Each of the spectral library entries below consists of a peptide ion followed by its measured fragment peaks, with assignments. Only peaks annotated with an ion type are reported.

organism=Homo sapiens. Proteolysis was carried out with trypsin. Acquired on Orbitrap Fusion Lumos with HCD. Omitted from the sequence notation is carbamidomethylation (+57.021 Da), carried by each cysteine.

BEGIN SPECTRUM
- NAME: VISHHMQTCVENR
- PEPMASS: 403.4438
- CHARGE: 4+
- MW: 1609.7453
m/e	relative abundance	Ion
110.071	0.879	Imm-H
112.087	0.113	Imm-R-NH3
133.043	0.606	Imm-C(cam)
158.092	0.169	y1-NH3
175.119	0.560	y1
185.165	0.809	a2
201.125	0.059	int IS
213.160	0.168	b2
225.099	0.149	int SH
230.115	0.054	int QT
244.092	0.042	int EN
269.108	0.059	int HM
272.135	0.281	y2-NH3
289.162	0.628	y2
344.146	0.075	int SHH-H2O
362.156	0.179	int SHH
400.195	0.508	y3-H2O
417.208	0.231	b7++
418.204	1.000	y3
458.728	0.173	b8-H2O++
467.734	0.111	b8++
517.273	0.233	y4
546.316	0.057	a5
574.309	0.127	b5
677.309	0.062	y5
833.416	0.065	b7
916.450	0.089	b8-H2O
917.440	0.048	b8-NH3
934.449	0.057	b8
END SPECTRUM
Certainty: confident

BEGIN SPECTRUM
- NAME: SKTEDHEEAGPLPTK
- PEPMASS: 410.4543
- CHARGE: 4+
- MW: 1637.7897
m/e	relative abundance	Ion
110.071	1.000	Imm-H
129.066	0.048	int AG
129.102	0.858	y1-H2O
130.086	0.252	y1-NH3
147.113	0.401	y1
173.110	0.226	y3++
199.108	0.209	b2-NH3
216.135	0.147	b2
230.150	0.109	y2-H2O
248.160	0.468	y2
278.178	0.060	y5++
327.207	0.062	y3-H2O
345.213	0.827	y3
405.175	0.061	b7-H2O++
414.180	0.065	b7++
469.700	0.047	b8-H2O++
478.703	0.183	b8++
514.221	0.154	b9++
533.726	0.182	b10-H2O++
542.730	0.553	b10++
END SPECTRUM
Certainty: confident